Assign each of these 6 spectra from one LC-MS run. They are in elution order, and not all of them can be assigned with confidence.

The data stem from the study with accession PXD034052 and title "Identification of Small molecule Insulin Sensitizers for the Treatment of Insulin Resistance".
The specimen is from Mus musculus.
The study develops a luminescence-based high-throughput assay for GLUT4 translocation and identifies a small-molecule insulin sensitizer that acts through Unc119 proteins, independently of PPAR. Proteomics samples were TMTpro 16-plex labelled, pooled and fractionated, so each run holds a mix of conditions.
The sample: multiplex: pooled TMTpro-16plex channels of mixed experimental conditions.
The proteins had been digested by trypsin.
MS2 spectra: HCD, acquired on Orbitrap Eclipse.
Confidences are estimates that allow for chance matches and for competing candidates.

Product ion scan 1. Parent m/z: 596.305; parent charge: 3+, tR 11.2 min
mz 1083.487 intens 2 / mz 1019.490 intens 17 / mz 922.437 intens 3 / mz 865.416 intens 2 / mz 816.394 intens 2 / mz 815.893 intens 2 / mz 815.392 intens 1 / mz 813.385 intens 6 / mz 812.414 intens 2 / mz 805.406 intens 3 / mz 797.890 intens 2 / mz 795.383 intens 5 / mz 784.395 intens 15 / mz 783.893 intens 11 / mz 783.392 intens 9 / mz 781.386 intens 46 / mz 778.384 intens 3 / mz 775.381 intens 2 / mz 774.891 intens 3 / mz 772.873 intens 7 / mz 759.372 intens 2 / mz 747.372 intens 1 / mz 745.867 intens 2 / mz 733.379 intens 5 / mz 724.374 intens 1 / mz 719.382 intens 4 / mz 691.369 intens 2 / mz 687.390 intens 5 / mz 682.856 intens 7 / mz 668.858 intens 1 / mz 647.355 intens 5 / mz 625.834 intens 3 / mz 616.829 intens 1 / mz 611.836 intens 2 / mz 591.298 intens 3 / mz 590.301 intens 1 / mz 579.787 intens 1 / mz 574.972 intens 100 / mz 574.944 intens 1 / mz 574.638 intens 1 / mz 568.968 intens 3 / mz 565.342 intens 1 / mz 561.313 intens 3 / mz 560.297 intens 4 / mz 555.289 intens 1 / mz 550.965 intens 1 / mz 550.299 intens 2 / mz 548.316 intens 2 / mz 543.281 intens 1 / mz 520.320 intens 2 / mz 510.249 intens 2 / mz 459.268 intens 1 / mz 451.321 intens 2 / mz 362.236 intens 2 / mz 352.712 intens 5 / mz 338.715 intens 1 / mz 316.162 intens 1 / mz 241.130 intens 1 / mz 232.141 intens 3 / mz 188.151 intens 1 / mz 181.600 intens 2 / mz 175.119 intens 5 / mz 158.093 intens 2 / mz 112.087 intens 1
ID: [TMTpro]-GWRPGSGFTNTM[Oxidation]R
Conf.: medium, 80%
Lower-ranked matches: another sequence or form - very low, 20%
Assignments:
574.972  precursor-CH4SO^3
1019.490  y10-CH4SO
682.856  b10^2
175.119  y1
687.390  b3-NH3
352.712  b3^2
733.379  b11^2
625.834  b9^2
922.437  y9-CH4SO
778.384  y7-CH4SO
548.316  b2
865.416  y8-CH4SO
520.320  a2
1083.487  y10
362.236  b1
797.890  b12-H2O^2
158.093  y1-NH3
724.374  b11-H2O^2
590.301  precursor-H2O^3
616.829  b9-H2O^2
112.087  Imm-R-NH3

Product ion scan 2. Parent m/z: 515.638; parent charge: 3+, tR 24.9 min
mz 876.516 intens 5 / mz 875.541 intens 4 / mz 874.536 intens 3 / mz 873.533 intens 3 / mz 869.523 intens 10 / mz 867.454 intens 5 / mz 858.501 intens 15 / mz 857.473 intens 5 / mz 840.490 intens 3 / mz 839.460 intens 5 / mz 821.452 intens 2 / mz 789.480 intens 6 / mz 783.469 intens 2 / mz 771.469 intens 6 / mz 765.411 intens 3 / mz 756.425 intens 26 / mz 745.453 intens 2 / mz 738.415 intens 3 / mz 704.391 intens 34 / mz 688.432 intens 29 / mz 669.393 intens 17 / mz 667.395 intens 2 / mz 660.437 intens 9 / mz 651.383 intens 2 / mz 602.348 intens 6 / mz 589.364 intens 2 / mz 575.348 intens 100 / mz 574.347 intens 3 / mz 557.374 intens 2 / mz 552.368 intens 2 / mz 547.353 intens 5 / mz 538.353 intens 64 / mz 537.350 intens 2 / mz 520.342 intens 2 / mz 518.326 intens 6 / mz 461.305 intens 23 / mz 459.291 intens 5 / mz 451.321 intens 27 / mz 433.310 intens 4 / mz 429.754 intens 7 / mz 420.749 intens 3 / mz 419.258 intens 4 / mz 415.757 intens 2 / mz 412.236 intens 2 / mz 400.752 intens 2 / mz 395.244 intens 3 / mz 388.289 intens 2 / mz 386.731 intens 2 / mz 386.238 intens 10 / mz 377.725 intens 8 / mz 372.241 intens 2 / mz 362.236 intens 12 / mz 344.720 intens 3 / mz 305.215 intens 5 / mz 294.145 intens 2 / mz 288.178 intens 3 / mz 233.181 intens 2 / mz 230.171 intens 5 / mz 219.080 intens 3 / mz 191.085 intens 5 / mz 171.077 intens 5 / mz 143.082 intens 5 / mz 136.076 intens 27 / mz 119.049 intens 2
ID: [TMTpro]-GVNLTSMSK[TMTpro]
Conf.: high, 99%
Lower-ranked matches: -
Modified residues: a TMTpro tag on the N-terminus and a TMTpro tag on K9 | Elemental formula: C54[13C]14H119N13[15N]4O20S | Monoisotopic mass: 1543.8889 Da | Backbone bonds with an ion: 8 of 8 | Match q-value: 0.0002
Assignments:
575.348  b3
538.353  y2
688.432  b4
451.321  y1
756.425  y4
461.305  b2
669.393  y3
858.501  b6-H2O
362.236  b1
660.437  a4
789.480  b5
771.469  b5-H2O
876.516  b6
191.085  int. SM-CO
547.353  a3
857.473  y5
305.215  tag ion
839.460  y5-H2O
433.310  a2
738.415  y4-H2O
219.080  int. SM
520.342  y2-H2O
651.383  y3-H2O

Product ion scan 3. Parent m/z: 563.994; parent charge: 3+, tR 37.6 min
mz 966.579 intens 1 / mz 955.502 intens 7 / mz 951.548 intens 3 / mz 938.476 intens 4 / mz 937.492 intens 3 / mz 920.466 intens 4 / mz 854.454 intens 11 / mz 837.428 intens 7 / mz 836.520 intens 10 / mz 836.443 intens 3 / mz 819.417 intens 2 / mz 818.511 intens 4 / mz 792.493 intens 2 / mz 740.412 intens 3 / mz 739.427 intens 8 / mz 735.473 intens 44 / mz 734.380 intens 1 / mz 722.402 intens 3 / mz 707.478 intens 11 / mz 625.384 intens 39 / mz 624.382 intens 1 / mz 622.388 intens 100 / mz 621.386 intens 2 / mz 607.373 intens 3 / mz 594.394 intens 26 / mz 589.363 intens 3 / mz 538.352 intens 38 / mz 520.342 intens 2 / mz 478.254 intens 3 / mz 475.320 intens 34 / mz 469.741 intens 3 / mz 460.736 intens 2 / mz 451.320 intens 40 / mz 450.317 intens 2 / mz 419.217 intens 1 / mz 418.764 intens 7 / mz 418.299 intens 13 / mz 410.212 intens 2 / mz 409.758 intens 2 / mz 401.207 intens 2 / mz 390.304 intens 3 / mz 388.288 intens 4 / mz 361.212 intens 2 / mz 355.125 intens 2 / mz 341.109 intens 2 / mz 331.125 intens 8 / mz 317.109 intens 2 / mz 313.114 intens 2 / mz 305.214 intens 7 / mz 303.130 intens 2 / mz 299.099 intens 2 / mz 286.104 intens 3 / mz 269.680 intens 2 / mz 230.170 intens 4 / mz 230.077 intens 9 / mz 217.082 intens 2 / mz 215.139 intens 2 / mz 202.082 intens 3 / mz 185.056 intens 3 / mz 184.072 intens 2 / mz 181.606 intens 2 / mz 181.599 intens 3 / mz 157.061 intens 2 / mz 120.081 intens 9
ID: [TMTpro]-LGFITN[Deamidated]NSSK[TMTpro]
Conf.: medium, 70%
Lower-ranked matches: [TMTpro]-LGFITNN[Deamidated]SSK[TMTpro] - very low, 25%
Assignments, assuming the first:
622.388  b3
735.473  b4
451.320  y1
625.384  y3
538.352  y2
475.320  b2
594.394  a3
418.299  b1
707.478  a4
854.454  y5
836.520  b5
120.081  Imm-F
230.077  int. N[Deamidated]N
331.125  int. TN[Deamidated]N
739.427  y4
837.428  y5-NH3
955.502  y6
305.214  tag ion
818.511  b5-H2O
938.476  y6-NH3
722.402  y4-NH3
202.082  int. NS
951.548  b6
607.373  y3-H2O
836.443  y5-H2O
390.304  a1
478.254  y6^2
937.492  y6-H2O
469.741  y6-NH3^2
217.082  int. TN[Deamidated]
313.114  int. TN[Deamidated]N-H2O
520.342  y2-H2O
317.109  int. N[Deamidated]NS
299.099  int. N[Deamidated]NS-H2O
215.139  int. IT
184.072  int. NS-H2O
269.680  y2^2
361.212  y4-H2O^2
419.217  y5-NH3^2

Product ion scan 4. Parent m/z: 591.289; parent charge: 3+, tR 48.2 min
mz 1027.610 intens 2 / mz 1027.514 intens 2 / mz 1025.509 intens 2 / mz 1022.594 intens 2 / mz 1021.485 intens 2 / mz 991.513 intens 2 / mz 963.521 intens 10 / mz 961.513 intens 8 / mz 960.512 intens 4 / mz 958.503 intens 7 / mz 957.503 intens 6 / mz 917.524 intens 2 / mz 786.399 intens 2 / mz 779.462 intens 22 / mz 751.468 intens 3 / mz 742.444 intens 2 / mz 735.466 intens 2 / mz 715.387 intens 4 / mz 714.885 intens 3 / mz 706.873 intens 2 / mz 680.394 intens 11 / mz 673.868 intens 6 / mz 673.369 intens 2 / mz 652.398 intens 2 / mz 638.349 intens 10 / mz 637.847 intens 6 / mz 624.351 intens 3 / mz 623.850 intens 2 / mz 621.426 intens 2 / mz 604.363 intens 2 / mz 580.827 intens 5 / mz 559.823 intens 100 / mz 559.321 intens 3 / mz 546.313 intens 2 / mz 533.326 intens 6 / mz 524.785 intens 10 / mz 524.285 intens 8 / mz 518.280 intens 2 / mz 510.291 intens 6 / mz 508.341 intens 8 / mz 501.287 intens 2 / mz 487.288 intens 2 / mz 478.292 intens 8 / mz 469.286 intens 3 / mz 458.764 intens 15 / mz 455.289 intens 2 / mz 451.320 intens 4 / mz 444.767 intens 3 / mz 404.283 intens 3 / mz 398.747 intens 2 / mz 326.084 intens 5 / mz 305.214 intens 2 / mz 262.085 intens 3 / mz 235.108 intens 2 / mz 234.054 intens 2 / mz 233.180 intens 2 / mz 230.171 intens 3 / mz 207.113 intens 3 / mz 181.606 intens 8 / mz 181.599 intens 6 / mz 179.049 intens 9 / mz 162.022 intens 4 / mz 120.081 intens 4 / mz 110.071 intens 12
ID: [TMTpro]-VEFVHMLNATM[Oxidation]C[Carbamidomethyl]
Conf.: high, 99%
Lower-ranked matches: -
Modified residues: a TMTpro tag on the N-terminus, oxidation on M11 and carbamidomethylation on C12 | Elemental formula: C70[13C]7H123N17[15N]2O22S3 | Monoisotopic mass: 1770.8428 Da | Backbone bonds with an ion: 11 of 11 | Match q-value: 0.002
Assignments:
779.462  b4
458.764  b5^2
110.071  Imm-H
680.394  b3
524.785  b6^2 isotope
179.049  y1
524.285  b6^2
637.847  b8^2
533.326  b2
580.827  b7^2
326.084  y2
715.387  b10-H2O^2 isotope
120.081  Imm-F
262.085  y2-CH4SO
714.885  b10-H2O^2
404.283  b1
751.468  a4
305.214  tag ion
652.398  a3
673.369  b9^2

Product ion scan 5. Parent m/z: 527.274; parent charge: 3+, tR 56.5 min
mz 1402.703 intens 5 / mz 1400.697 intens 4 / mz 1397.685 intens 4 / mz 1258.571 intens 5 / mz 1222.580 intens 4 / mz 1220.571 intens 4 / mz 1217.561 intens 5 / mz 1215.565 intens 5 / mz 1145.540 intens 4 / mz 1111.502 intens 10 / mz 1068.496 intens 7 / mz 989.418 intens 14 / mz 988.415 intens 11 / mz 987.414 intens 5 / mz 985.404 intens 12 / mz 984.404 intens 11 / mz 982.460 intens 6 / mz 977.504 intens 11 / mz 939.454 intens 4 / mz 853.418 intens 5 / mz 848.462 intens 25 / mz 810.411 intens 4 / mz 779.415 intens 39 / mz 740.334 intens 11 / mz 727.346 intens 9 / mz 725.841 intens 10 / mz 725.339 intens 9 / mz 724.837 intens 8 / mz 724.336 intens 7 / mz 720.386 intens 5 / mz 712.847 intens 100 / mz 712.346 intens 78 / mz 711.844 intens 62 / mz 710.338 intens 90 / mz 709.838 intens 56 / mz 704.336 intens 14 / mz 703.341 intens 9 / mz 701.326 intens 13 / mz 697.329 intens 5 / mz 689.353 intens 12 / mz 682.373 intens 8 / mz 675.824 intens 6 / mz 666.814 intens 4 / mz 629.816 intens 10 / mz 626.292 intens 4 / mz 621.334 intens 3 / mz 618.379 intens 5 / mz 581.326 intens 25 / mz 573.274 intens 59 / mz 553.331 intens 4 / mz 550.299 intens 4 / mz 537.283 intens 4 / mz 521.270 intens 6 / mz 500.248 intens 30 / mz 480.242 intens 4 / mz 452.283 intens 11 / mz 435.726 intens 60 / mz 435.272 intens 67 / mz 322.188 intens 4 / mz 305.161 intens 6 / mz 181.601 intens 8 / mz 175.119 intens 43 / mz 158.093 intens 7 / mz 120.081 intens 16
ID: [TMTpro]-FEELNADLFR + a sodium ion in place of a proton (+21.982 Da) (site open)
Conf.: fairly high, 90%
Lower-ranked matches: -
Assignments:
435.272  y3
175.119  y1
500.248  y8^2
581.326  b2
848.462  y7
120.081  Imm-F
452.283  b1
1111.502  y9-NH3
158.093  y1-NH3
982.460  y8-NH3
305.161  y2-NH3
521.270  precursor-H2O^3
322.188  y2
1145.540  b7
553.331  a2
550.299  y4
621.334  y5

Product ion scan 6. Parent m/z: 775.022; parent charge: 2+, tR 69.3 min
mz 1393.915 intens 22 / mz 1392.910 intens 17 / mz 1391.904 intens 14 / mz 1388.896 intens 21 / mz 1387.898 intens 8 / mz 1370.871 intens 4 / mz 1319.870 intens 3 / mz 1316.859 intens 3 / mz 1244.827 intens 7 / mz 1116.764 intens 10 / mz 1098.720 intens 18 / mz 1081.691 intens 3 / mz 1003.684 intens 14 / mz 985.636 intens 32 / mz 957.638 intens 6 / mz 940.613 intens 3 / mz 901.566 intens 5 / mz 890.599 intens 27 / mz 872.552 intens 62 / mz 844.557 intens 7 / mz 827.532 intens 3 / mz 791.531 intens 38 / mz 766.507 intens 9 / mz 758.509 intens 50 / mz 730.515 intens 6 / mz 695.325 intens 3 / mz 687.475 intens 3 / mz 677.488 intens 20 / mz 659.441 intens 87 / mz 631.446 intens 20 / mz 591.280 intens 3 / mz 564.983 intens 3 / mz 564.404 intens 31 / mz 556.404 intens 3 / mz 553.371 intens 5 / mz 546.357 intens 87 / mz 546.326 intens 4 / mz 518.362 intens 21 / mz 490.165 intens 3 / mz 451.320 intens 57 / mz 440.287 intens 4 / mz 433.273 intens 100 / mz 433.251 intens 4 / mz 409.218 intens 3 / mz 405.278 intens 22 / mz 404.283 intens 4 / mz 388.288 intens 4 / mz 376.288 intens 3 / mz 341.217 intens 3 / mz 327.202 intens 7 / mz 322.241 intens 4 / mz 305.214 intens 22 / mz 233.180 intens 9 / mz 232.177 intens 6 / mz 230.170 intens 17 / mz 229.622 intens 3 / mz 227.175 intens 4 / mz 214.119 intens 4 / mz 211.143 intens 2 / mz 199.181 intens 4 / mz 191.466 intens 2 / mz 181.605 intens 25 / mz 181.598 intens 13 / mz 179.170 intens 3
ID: [TMTpro]-QLIVNLLK[TMTpro]
Conf.: high, 99%
Lower-ranked matches: -
Modified residues: a TMTpro tag on the N-terminus and a TMTpro tag on K8 | Elemental formula: C60[13C]14H131N13[15N]4O17 | Monoisotopic mass: 1548.0260 Da | Backbone bonds with an ion: 7 of 7 | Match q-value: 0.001
Assignments:
433.273  b1
546.357  b2
659.441  b3
872.552  b5
451.320  y1
758.509  b4
791.531  y4
985.636  b6
564.404  y2
890.599  y5
305.214  tag ion
405.278  a1
518.362  a2
631.446  a3
677.488  y3
1098.720  b7
1003.684  y6
1116.764  y7
766.507  precursor-NH3^2
844.557  a5
327.202  int. IVN
957.638  a6
730.515  a4
199.181  int. LI-CO
214.119  int. VN
440.287  int. LIVN
227.175  int. LI
341.217  int. NLL
1081.691  b7-NH3